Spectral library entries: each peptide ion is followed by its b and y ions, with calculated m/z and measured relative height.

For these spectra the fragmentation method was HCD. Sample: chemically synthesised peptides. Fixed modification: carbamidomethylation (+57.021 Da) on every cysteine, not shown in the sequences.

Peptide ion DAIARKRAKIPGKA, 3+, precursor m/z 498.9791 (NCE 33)
639.394[100] = b12++|562.357[30] = b10++
562.872[23] = y10++|218.150[14] = y2
505.815[12] = b9++|703.441[11] = b13++
372.224[10] = y4|610.883[6] = b11++
406.248[5] = b7++|187.071[5] = b2
654.933[4] = y12++

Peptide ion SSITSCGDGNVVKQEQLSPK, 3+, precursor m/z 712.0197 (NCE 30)
923.952[100] = y17++|873.428[79] = y16++
829.912[32] = y15++|244.166[28] = y2
749.897[26] = y14++|663.872[15] = y12++
331.198[14] = y3|980.494[13] = y18++
175.071[13] = b2|389.203[11] = b4
957.536[11] = y8|829.441[9] = y7
1056.605[8] = y9|147.113[8] = y1
288.155[5] = b3|572.340[5] = y5
701.383[4] = y6|721.386[4] = y13++
902.431[3] = b17++

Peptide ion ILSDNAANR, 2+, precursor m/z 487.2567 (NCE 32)
747.338[100] = y7|545.279[19] = y5
860.422[18] = y8|227.175[16] = b2
660.306[10] = y6|360.199[6] = y3
431.236[5] = y4|175.119[3] = y1
289.162[2] = y2|430.715[1] = y8++
314.207[1] = b3|273.143[1] = y5++
374.173[1] = y7++|429.234[1] = b4
330.657[1] = y6++|614.314[1] = b6
543.277[1] = b5

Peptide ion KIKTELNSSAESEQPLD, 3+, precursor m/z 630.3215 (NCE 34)
344.182[100] = y3|773.391[33] = b14++
601.325[30] = b11++|247.129[27] = y2
709.362[18] = b13++|644.841[18] = b12++
134.045[13] = y1|1072.600[9] = b10
827.499[9] = b7|713.456[8] = b6
242.186[8] = b2|1201.642[8] = b11
536.803[8] = b10++|1001.563[6] = b9
914.531[6] = b8|600.372[6] = b5
370.281[5] = b3|1417.717[4] = b13
501.285[3] = b9++

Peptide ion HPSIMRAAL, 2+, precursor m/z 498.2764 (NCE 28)
858.487[100] = y8|429.747[81] = y8++
761.434[58] = y7|235.119[58] = b2
674.402[15] = y6|432.729[12] = b8++
561.318[8] = y5|132.102[3] = y1
203.139[1] = y2|397.211[1] = b7++
435.235[1] = b4|322.151[1] = b3
361.692[1] = b6++

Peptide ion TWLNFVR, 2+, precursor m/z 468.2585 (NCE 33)
648.383[100] = y5|535.299[32] = y4
288.134[31] = b2|175.119[8] = y1
421.256[6] = y3|834.462[5] = y6
274.187[2] = y2|401.218[1] = b3
417.735[1] = y6++|515.261[1] = b4
324.695[1] = y5++